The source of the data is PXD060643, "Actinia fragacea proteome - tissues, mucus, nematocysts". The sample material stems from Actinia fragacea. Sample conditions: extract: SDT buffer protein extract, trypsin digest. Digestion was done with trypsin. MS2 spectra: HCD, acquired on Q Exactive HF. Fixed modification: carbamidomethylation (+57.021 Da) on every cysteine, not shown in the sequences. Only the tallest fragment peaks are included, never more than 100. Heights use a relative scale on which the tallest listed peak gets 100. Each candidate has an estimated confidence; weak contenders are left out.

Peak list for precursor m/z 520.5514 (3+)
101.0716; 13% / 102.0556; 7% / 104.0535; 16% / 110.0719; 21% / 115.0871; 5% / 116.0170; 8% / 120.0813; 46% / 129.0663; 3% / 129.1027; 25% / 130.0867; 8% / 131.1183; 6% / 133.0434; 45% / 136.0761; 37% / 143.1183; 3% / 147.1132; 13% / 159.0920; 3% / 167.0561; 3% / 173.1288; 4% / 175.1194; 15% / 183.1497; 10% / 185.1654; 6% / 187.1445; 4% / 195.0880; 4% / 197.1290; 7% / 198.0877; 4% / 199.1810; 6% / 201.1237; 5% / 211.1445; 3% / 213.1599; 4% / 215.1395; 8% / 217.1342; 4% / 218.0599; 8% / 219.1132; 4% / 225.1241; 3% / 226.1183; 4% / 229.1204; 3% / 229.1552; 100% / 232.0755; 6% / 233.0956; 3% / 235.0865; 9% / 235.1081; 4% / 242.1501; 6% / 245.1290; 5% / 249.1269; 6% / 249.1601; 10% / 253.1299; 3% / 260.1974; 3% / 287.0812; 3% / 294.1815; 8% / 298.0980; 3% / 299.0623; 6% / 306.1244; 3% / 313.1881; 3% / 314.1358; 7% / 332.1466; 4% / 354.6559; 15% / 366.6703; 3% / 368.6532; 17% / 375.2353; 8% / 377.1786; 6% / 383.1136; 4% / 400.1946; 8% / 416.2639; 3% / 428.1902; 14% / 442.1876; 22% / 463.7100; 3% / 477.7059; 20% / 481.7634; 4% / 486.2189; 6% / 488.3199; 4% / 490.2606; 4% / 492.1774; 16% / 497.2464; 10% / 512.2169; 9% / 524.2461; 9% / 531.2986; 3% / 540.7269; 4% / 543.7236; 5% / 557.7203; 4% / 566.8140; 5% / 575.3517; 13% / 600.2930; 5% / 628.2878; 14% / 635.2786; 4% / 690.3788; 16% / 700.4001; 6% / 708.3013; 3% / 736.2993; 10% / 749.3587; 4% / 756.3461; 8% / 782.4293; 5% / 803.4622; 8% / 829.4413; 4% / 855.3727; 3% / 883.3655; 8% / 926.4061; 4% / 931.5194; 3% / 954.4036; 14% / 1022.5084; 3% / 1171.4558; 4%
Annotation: 229.1552 [y2 +PL]; 195.0880 [b2 +HG]; 332.1466 [b3 +H]; 492.1774 [b4 +C]; 736.2993 [b6 +PF]; 368.6532 [b6²⁺]; 883.3655 [b7 +F]; 442.1876 [b7²⁺]; 954.4036 [b8 +A]; 477.7059 [b8²⁺]; 557.7203 [b9²⁺ +C]; 1171.4558 [b10 +G]; 211.1445 [y2-H2O]; 314.1358 [b3-H2O]; 708.3013 [a6]; 855.3727 [a7]; 926.4061 [a8]; 110.0719 [H immonium]; 120.0813 [F immonium]; 133.0434 [C(cam) immonium]
Interpretation: HGHCPFFACGCPL [near certain]
Modifications: only the fixed ones
Molecular formula: C68H94N20O17S3
Theoretical neutral mass: 1558.6268 Da
Error: +3.6 ppm
Bonds covered: 9 of 12
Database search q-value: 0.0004
Neutral mass: 1558.632 Da
Termini: one end was not made by the enzyme
Order not shown by the fragments: H1-G2, P5-F6, P12-L13